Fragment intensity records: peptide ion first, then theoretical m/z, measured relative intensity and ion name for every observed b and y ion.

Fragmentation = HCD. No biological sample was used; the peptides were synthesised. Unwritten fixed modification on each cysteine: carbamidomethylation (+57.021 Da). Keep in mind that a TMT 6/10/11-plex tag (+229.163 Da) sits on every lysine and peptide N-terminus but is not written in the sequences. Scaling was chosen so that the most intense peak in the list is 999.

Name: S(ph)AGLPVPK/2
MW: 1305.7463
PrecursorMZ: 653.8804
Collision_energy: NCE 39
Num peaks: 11
376.276 160 y1
397.169 110 b1
473.328 999 y2
525.227 50 b3
572.397 30 y3
638.311 80 b4
669.450 270 y4
782.534 10 y5
834.432 20 b6
839.555 20 y6
910.592 20 y7

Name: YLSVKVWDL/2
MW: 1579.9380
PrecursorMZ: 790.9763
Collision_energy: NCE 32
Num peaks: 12
393.234 170 b1
506.318 130 b2
525.342 200 b5^2+
574.876 310 b6^2+
593.350 60 b3
667.915 230 b7^2+
692.418 60 b4
725.429 999 b8^2+
889.534 80 y5
988.603 30 y6
1075.635 110 y7
1188.719 100 y8

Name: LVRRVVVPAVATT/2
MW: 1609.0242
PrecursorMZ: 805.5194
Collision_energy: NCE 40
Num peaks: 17
120.066 139 y1
221.113 236 y2
343.254 236 b1
442.323 125 b2
476.835 222 b6^2+
526.369 194 b7^2+
559.309 69 y6
574.895 361 b8^2+
598.424 69 b3
610.414 999 b9^2+
659.948 500 b10^2+
695.466 291 b11^2+
745.990 69 b12^2+
952.662 55 b6
1012.615 55 y10
1051.730 55 b7
1219.820 83 b9

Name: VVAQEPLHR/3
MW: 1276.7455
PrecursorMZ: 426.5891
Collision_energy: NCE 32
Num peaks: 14
156.593 20 y2^2+
175.119 270 y1
261.661 190 y4^2+
312.178 180 y2
329.239 270 b1
425.262 210 y3
428.307 639 b2
499.344 709 b3
522.315 999 y4
552.324 10 b8^2+
627.403 460 b4
651.357 150 y5
756.445 140 b5
779.416 40 y6

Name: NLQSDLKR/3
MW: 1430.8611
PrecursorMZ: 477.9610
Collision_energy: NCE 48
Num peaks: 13
175.119 929 y1
266.692 30 y2^2+
323.234 350 y3^2+
344.213 999 b1
424.264 40 y5^2+
457.297 430 b2
544.835 30 y7^2+
585.356 190 b3
645.461 30 y3
672.388 60 b4
787.415 300 b5
847.520 30 y5
900.499 40 b6

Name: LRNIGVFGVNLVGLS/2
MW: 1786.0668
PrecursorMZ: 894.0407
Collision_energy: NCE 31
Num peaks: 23
219.134 30 y2
276.155 10 y3
343.254 10 b1
375.224 30 y4
515.324 20 b7^2+
543.835 50 b8^2+
593.369 110 b9^2+
602.351 10 y6
650.390 919 b10^2+
706.932 999 b11^2+
726.482 20 b4
756.467 639 b12^2+
783.504 10 b5
784.977 809 b13^2+
841.519 240 b14^2+
882.572 60 b6
1029.641 30 b7
1086.662 20 b8
1185.731 50 b9
1299.773 50 b10
1412.858 30 b11
1511.926 10 b12
1568.947 10 b13

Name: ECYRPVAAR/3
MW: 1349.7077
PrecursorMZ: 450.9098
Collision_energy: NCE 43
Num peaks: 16
175.119 719 y1
246.156 80 y2
257.161 60 y5^2+
317.193 310 y3
335.211 30 y6^2+
359.213 450 b1
416.262 240 y4
416.743 40 y7^2+
419.708 180 b4^2+
468.234 70 b5^2+
496.758 90 y8^2+
513.314 999 y5
517.768 120 b6^2+
519.243 589 b2
553.287 100 b7^2+
682.307 110 b3

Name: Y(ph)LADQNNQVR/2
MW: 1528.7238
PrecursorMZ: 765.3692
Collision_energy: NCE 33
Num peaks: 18
175.119 400 y1
274.187 90 y2
402.246 70 y3
473.200 300 b1
516.289 90 y4
586.284 150 b2
630.332 80 y5
657.321 190 b3
758.390 989 y6
772.348 999 b4
873.417 110 y7
900.407 100 b5
944.454 120 y8
1014.450 70 b6
1057.538 130 y9
1128.492 60 b7
1256.551 60 b8
1355.619 90 b9

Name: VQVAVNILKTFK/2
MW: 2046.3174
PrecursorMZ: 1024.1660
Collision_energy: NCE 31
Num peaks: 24
329.239 849 b1
376.276 809 y1
457.297 989 b2
523.344 350 y2
556.366 759 b3
624.392 609 y3
627.403 999 b4
661.434 230 y7^2+
712.474 480 b9^2+
726.471 919 b5
836.532 430 b11^2+
840.514 549 b6
860.050 619 y11^2+
953.598 669 b7
981.650 539 y4
1066.682 470 b8
1094.734 629 y5
1207.818 270 y6
1321.861 979 y7
1420.929 430 y8
1423.940 390 b9
1491.966 909 y9
1591.035 440 y10
1719.093 430 y11

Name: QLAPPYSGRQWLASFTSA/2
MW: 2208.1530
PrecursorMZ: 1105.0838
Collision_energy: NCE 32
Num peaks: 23
177.087 10 y2
278.135 20 y3
358.229 360 b1
471.313 440 b2
542.350 999 b3
600.340 20 b9^2+
639.403 30 b4
664.370 20 b10^2+
757.409 30 b11^2+
813.951 60 b12^2+
834.412 90 y15^2+
849.470 70 b13^2+
892.986 80 b14^2+
899.519 20 b6
966.520 80 b15^2+
986.551 10 b7
1017.044 80 b16^2+
1060.560 40 b17^2+
1223.617 10 y11
1570.765 20 y14
1667.818 160 y15
1738.855 20 y16
1851.939 10 y17

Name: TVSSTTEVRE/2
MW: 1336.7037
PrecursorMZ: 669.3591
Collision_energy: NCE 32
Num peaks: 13
331.218 180 b1
403.230 719 y3
430.286 130 b2
517.318 90 b3
595.833 470 b9^2+
604.350 120 b4
705.398 130 b5
806.446 170 b6
821.400 100 y7
908.432 330 y8
935.488 999 b7
1007.500 380 y9
1034.557 180 b8

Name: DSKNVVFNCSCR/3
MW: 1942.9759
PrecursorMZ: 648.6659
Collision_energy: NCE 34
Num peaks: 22
175.119 430 y1
335.150 40 y2
345.197 440 b1
395.247 140 b3^2+
422.182 40 y3
432.229 60 b2
452.269 529 b4^2+
501.803 719 b5^2+
551.337 999 b6^2+
582.212 60 y4
624.871 350 b7^2+
681.893 370 b8^2+
696.255 190 y5
756.884 70 y10^2+
761.908 120 b9^2+
800.400 440 y11^2+
805.424 120 b10^2+
843.324 440 y6
885.439 200 b11^2+
942.392 260 y7
1041.460 60 y8
1155.503 80 y9

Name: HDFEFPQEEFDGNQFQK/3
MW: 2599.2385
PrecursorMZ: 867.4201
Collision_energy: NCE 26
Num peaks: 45
252.671 10 y2^2+
315.166 10 b3^2+
326.205 10 y3^2+
367.229 50 b1
376.276 440 y1
379.687 70 b4^2+
390.234 20 y4^2+
447.256 20 y5^2+
453.221 150 b5^2+
475.766 20 y6^2+
482.256 100 b2
501.748 60 b6^2+
504.334 579 y2
533.280 20 y7^2+
565.777 160 b7^2+
606.814 60 y8^2+
629.324 60 b3
630.298 280 b8^2+
651.403 609 y3
671.335 10 y9^2+
694.820 350 b9^2+
735.857 10 y10^2+
758.367 360 b4
768.354 60 b10^2+
779.461 180 y4
825.867 130 b11^2+
848.412 170 y12^2+
854.378 50 b12^2+
893.504 60 y5
905.435 999 b5
911.400 100 b13^2+
921.947 20 y13^2+
950.526 200 y6
975.429 140 b14^2+
1002.488 20 b6
1048.963 30 b15^2+
1065.553 180 y7
1130.547 90 b7
1212.621 100 y8
1259.589 60 b8
1341.664 40 y9
1388.632 60 b9
1470.706 20 y10
1535.700 20 b10
1650.727 10 b11

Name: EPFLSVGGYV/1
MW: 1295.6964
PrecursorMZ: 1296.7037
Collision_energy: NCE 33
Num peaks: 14
281.150 20 y2
359.213 999 b1
395.193 20 y4
456.266 130 b2
581.293 30 y6
603.334 480 b3
694.377 10 y7
716.418 579 b4
803.450 699 b5
902.518 260 b6
938.498 140 y9
959.540 190 b7
1016.561 180 b8
1179.625 110 b9